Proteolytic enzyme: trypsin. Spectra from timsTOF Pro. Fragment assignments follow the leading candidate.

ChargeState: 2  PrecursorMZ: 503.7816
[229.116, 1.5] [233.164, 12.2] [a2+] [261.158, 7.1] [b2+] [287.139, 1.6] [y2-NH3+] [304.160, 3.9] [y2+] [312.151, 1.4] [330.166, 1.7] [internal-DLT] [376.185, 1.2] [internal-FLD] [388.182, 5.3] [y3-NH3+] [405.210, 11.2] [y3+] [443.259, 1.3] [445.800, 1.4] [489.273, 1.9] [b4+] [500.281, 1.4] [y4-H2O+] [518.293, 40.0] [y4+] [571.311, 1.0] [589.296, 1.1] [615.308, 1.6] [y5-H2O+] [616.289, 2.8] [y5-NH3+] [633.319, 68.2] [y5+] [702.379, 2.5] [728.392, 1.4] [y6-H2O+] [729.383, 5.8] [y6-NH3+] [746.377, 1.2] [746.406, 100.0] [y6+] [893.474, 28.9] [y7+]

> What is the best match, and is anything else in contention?
LFLDLTER
P(correct): 99%

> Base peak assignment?
It is y6+ at m/z 746.406: the last 6 residues (LDLTER), charge 1+.

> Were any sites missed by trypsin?
Count: 0.